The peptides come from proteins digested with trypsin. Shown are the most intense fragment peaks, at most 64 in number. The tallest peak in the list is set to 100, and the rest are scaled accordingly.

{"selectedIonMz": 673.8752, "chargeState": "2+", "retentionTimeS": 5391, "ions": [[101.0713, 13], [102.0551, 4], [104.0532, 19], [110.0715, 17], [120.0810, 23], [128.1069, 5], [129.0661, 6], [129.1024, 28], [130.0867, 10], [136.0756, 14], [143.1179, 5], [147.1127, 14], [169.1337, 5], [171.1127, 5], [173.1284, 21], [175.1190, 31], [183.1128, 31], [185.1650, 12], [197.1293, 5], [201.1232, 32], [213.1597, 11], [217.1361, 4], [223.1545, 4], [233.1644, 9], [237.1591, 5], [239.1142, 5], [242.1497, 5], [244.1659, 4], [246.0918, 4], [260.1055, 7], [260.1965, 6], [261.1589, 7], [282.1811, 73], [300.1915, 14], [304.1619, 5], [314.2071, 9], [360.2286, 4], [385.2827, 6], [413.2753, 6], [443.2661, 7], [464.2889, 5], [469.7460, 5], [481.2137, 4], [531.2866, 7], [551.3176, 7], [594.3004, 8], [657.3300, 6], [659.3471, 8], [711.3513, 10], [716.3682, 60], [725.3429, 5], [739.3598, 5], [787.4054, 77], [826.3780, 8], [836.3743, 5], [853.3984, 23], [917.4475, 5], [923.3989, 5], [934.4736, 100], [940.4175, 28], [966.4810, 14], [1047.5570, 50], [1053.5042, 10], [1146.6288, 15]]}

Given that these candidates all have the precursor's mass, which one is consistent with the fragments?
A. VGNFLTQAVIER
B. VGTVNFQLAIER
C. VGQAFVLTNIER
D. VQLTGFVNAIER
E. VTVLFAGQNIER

The answer is E.

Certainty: firm
Ions assigned: 934.4736 (y8) | 787.4054 (y7) | 282.1811 (b3-H2O) | 716.3682 (y6) | 1047.5570 (y9) | 201.1232 (b2) | 183.1128 (b2-H2O) | 175.1190 (y1) | 120.0810 (imm. F) | 173.1284 (a2) | 1146.6288 (y10) | 300.1915 (b3) | 101.0713 (imm. Q) | 185.1650 (VL-CO internal) | 213.1597 (VL internal) | 314.2071 (TVL internal) | 233.1644 (LF-CO internal) | 659.3471 (y5) | 261.1589 (LF internal) | 531.2866 (y4) | 413.2753 (b4) | 385.2827 (a4) | 304.1619 (y2) | 917.4475 (y8-NH3) | 360.2286 (VLF internal) | 102.0551 (imm. E)
Another precursor seems to contribute: GAMITHQNIINDC(cam)SGFIK (3+, m/z 673.66): 129.0661 (b2) | 147.1127 (y1) | 260.1055 (b3) | 260.1965 (y2) | 464.2889 (y4) | 551.3176 (y5) | 711.3513 (y6) | 739.3598 (b7) | 826.3780 (y7) | 853.3984 (b8) | 940.4175 (y8) | 966.4810 (b9) | 1053.5042 (y9)